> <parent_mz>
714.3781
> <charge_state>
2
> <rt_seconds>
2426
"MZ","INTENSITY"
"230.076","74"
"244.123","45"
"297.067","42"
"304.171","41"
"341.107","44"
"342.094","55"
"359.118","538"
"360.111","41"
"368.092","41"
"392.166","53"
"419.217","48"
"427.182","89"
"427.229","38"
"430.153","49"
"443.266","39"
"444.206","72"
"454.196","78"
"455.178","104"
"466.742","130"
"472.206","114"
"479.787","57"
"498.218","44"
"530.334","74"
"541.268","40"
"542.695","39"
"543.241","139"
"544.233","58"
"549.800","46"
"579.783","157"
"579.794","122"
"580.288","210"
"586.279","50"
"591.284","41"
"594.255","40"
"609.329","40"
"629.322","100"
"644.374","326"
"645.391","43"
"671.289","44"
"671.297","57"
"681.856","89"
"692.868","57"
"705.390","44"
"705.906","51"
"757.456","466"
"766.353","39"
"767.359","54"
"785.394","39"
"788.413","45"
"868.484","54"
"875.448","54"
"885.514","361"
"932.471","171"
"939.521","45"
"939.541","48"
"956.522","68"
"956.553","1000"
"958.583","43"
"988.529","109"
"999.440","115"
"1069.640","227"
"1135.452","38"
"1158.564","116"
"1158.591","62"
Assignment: DNEIAQLNAQIAK (0.99)
Modifications: none
Elemental formula: C60H102N18O22
Theoretical neutral mass: 1426.7416 Da
Share of listed intensity explained: 58%
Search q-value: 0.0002
Taxon: Candidatus Lokiarchaeum
Order taken from the database: D1-N2, A9-K13
Explained peaks:
mz,ion
530.334,y5
644.374,y6
757.456,y7
885.514,y8
443.266,y8++
956.553,y9
1069.640,y10
230.076,b2
359.118,b3
472.206,b4
543.241,b5
671.297,b6
868.484,y8-NH3
939.521,y9-NH3
341.107,b3-H2O
342.094,b3-NH3
454.196,b4-H2O
455.178,b4-NH3
767.359,b7-NH3
444.206,a4
427.229,int(AQLN)

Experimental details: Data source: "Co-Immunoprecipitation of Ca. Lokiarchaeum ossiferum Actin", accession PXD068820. The sample derives from Candidatus Lokiarchaeum ossiferum. Sample details: material: formaldehyde-crosslinked cell lysate; treatment: anti-Lokiactin antibody pull-down; extract: immunoprecipitation, on-bead digest. Proteolysis: trypsin. The experiment used timsTOF HT as its mass spectrometer.